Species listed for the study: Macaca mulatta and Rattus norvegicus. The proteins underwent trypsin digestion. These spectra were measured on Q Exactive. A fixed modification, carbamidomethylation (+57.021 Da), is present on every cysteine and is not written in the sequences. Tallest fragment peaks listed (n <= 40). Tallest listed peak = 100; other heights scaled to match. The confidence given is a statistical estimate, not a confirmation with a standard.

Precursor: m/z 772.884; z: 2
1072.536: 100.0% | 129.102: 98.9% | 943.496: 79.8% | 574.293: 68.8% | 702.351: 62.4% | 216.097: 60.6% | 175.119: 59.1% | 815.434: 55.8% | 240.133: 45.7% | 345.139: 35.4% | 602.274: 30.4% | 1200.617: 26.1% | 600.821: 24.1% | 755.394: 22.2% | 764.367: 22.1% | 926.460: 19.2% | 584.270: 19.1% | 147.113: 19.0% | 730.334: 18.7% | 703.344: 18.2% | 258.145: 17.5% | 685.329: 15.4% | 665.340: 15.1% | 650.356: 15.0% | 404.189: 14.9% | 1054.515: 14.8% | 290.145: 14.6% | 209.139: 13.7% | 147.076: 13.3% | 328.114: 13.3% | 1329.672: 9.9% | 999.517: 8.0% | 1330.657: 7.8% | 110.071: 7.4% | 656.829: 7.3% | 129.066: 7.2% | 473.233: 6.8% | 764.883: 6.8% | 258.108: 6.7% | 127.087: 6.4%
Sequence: TNEKEQLQGLNDR
Posterior probability: 99%
Formula: C62H105N21O25
Calculated monoisotopic mass: 1543.7590 Da
Share of listed intensity explained: 76%
Observed mass: 1543.753 Da
Stretches of unproven order: T1-N2, G9-L10
Peak labels: 175.12 -> y1, 290.15 -> y2, 404.19 -> y3, 574.29 -> y5, 702.35 -> y6, 815.43 -> y7, 943.50 -> y8, 1072.54 -> y9, 600.82 -> y10(2+), 1329.67 -> y11, 665.34 -> y11(2+), 216.10 -> b2, 345.14 -> b3, 473.23 -> b4, 602.27 -> b5, 730.33 -> b6, 685.33 -> y6-17, 926.46 -> y8-17, 1054.52 -> y9-18, 656.83 -> y11-17(2+), 328.11 -> b3-17, 584.27 -> b5-18, 764.37 -> prec-17(2+), 240.13 -> internal EK-18, 258.11 -> internal EQ, 258.15 -> internal EK